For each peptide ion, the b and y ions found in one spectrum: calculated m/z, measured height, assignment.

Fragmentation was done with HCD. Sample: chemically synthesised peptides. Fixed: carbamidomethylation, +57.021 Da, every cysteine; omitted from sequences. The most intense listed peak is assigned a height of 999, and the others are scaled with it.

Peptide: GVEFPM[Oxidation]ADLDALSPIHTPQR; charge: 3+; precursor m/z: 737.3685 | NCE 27
157.097 289 b(2)
175.119 12 y(1)
286.140 386 b(3)
319.672 19 y(5)++
400.230 61 y(3)
424.741 63 y(7)++
433.208 58 b(4)
468.257 35 y(8)++
501.278 54 y(4)
524.799 7 y(9)++
530.261 7 b(5)
560.317 36 y(10)++
617.831 12 y(11)++
638.337 47 y(5)
674.373 31 y(12)++
731.886 43 y(13)++
751.421 18 y(6)
767.405 68 y(14)++
840.922 68 y(15)++
848.474 130 y(7)
889.449 999 y(16)++
935.506 89 y(8)
954.464 18 b(18)++
962.983 162 y(17)++
1018.493 30 b(19)++
1027.504 80 y(18)++
1048.590 28 y(9)
1119.627 39 y(10)
1162.509 6 b(11)
1234.654 20 y(11)
1347.738 21 y(12)
1362.625 5 b(13)
1462.765 8 y(13)
1533.802 11 y(14)

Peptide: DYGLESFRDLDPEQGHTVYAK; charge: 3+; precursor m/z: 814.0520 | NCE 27
147.113 74 y(1)
218.150 75 y(2)
279.098 168 b(2)
336.119 356 b(3)
359.698 31 y(6)++
381.213 93 y(3)
388.208 21 y(7)++
449.203 65 b(4)
452.238 55 y(8)++
480.282 40 y(4)
516.759 13 y(9)++
542.241 9 b(9)++
565.285 999 y(10)++
578.246 41 b(5)
581.329 56 y(5)
598.783 11 b(10)++
622.799 36 y(11)++
656.296 24 b(11)++
665.278 14 b(6)
679.341 16 y(12)++
704.823 8 b(12)++
718.388 48 y(6)
736.854 8 y(13)++
769.344 11 b(13)++
775.410 141 y(7)
814.905 60 y(14)++
833.373 12 b(14)++
861.884 9 b(15)++
888.439 46 y(15)++
903.468 96 y(8)
930.413 24 b(16)++
931.955 128 y(16)++
968.447 9 b(8)
980.937 26 b(17)++
996.477 235 y(17)++
1030.471 21 b(18)++
1032.511 31 y(9)
1053.019 45 y(18)++
1081.529 296 y(19)++
1083.474 33 b(9)
1112.003 33 b(19)++
1129.564 173 y(10)
1147.522 32 b(20)++
1196.558 53 b(10)
1244.591 15 y(11)
1311.585 383 b(11)
1537.681 26 b(13)

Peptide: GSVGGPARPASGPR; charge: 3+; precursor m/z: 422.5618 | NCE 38
145.061 37 b(2)
165.100 14 y(3)++
175.119 113 y(1)
272.172 19 y(2)
329.193 17 y(3)
370.712 19 y(7)++
406.230 26 y(8)++
454.757 131 y(9)++
483.267 193 y(10)++
487.262 19 y(5)
511.778 999 y(11)++
561.312 123 y(12)++
584.315 316 y(6)

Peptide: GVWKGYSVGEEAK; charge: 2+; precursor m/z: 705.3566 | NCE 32
147.113 218 y(1)
157.097 88 b(2)
218.150 129 y(2)
533.257 131 y(5)
534.272 239 y(10)++
627.312 194 y(11)++
632.325 87 y(6)
719.357 202 y(7)
882.420 101 y(8)
939.442 999 y(9)
1067.537 255 y(10)